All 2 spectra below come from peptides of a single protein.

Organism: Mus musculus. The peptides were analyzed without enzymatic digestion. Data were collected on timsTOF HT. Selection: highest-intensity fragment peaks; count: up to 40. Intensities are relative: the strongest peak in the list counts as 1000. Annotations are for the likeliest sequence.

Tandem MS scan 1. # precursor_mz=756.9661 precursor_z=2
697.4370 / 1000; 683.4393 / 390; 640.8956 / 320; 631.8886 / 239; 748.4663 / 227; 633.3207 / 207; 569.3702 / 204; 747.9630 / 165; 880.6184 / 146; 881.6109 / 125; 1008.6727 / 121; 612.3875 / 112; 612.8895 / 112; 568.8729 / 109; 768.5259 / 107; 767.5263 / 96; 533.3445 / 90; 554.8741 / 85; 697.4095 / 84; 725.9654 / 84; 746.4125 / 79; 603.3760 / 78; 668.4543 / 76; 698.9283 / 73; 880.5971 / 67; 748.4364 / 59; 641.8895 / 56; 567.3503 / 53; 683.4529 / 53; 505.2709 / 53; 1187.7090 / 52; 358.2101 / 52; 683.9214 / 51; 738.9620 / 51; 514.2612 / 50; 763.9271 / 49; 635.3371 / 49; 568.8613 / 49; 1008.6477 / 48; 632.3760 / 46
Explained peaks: 505.2709 [y6]; 633.3207 [y8]; 746.4125 [y9]; 668.4543 [b6]; 767.5263 [b7]; 880.6184 [b8]; 1008.6727 [b10]; 533.3445 [b11++]; 568.8613 [b12++]; 612.3875 [b13++]; 640.8956 [b14++]; 697.4370 [b15++]; 603.3760 [b13-H2O++]; 631.8886 [b14-H2O++]; 632.3760 [b14-NH3++]; 747.9630 [precursor-H2O++]; 748.4663 [precursor-NH3++]; 612.8895 [b13++ isotope]
Ranked matches:
1. AKKRIAVIGAGASGLT (0.99)

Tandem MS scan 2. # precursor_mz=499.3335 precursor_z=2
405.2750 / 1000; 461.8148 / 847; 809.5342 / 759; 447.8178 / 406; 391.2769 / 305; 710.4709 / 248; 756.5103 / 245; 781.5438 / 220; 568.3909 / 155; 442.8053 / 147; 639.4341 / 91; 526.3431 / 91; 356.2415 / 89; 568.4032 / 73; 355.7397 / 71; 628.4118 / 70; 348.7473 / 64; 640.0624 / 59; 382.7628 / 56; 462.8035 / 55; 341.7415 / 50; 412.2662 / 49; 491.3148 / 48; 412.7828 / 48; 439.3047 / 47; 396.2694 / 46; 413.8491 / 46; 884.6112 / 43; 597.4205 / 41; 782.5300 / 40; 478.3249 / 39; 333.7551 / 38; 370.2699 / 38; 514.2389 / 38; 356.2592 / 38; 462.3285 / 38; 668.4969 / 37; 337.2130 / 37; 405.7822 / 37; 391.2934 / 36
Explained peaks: 628.4118 [y6]; 756.5103 [y7]; 884.6112 [y8]; 442.8053 [y8++]; 526.3431 [b4]; 639.4341 [b5]; 710.4709 [b6]; 355.7397 [b6++]; 809.5342 [b7]; 405.2750 [b7++]; 461.8148 [b8++]; 396.2694 [b7-H2O++]; 781.5438 [a7]
Ranked matches:
1. (+42.01)-AKKRIAVIG (0.99)

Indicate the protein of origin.
Flavin-containing monooxygenase 5 (Fmo5, P97872).

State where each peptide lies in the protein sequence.
AKKRIAVIG (2-10), AKKRIAVIGAGASGLT (2-17).

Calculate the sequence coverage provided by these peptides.
They account for 16 of the protein's 533 residues (3%).